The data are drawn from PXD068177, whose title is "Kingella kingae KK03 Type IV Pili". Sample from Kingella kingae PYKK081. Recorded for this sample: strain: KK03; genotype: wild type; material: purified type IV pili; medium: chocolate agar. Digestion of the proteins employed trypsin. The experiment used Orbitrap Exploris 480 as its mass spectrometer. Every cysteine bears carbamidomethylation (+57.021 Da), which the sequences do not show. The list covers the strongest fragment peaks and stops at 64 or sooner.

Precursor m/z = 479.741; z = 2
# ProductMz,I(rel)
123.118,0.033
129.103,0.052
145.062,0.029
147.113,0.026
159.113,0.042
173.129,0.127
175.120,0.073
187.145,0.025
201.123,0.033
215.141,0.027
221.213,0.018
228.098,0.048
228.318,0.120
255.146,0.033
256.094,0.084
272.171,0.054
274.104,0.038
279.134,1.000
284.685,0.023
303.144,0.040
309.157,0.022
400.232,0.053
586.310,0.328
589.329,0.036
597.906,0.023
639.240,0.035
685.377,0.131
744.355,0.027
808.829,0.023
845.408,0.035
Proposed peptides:
1. DGTVWQPR | very high, 99%
Backbone bonds with an ion: 5 of 7
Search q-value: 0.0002
Protein's organism: Kingella kingae
Order not fixed by the main ion series: D1-T3
Peak identities:
| m/z | ion |
|---|---|
| 586.310 | y4 |
| 685.377 | y5 |
| 256.094 | b3-H2O |
| 175.120 | y1 |
| 272.171 | y2 |
| 400.232 | y3 |
| 274.104 | b3 |
| 255.146 | y2-NH3 |
| 145.062 | a2 |